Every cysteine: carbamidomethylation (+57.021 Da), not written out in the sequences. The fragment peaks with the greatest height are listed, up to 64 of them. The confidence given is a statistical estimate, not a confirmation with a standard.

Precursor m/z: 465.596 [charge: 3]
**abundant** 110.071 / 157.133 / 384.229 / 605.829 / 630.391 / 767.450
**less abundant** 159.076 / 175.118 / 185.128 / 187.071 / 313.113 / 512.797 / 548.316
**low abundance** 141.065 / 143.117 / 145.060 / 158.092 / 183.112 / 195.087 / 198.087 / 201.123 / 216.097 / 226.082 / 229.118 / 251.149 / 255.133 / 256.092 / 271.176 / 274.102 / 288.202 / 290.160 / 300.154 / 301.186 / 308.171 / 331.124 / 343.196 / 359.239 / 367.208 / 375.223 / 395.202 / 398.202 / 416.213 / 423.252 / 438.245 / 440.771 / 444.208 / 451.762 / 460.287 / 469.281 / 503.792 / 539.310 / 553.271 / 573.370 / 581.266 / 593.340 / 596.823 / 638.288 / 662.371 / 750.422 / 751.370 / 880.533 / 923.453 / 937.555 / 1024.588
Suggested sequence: ALDASGLHGLTALR (99%)
PTMs: none; Calculated monoisotopic mass: 1393.7678 Da; Intensity explained: 90%; Bond coverage: 13 of 13; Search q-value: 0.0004; Protein match: Leucine rich alpha-2-glycoprotein 1 (LRG1, A0A9L0T558)
Interpreted peaks:
a2	157.133
y6	630.391
y7(2+)	384.229
immonium H	110.071
y7	767.450
y12(2+)	605.829
b2	185.128
y10(2+)	512.797
y1	175.118
y11(2+)	548.316
AS internal	159.076
DA internal	187.071
y9(2+)	469.281
y4	460.287
y5	573.370
DASG internal	331.124
y12-18(2+)	596.823
b3	300.154
y9	937.555
LD internal	229.118
y10	1024.588
HG internal	195.087
y3	359.239
y11-18(2+)	539.310
GLH internal	308.171
y1-17	158.092
y8(2+)	440.771
ASG-18 internal	198.087
y8	880.533
DAS-18 internal	256.092
y2-17	271.176
y10-18(2+)	503.792
y13(2+)	662.371
SGLH internal	395.202
LH internal	251.149
DAS internal	274.102
y2	288.202
LD-28 internal	201.123
y7-18(2+)	375.223
AS-18 internal	141.065
GLTA internal	343.196
ASG internal	216.097
y7-17	750.422
SG internal	145.060

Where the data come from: The sample was obtained from Equus caballus. Conditions of this sample: material: pregnant mare serum gonadotropin product; product: company D. The sample was digested using trypsin. Which instrument? Q Exactive.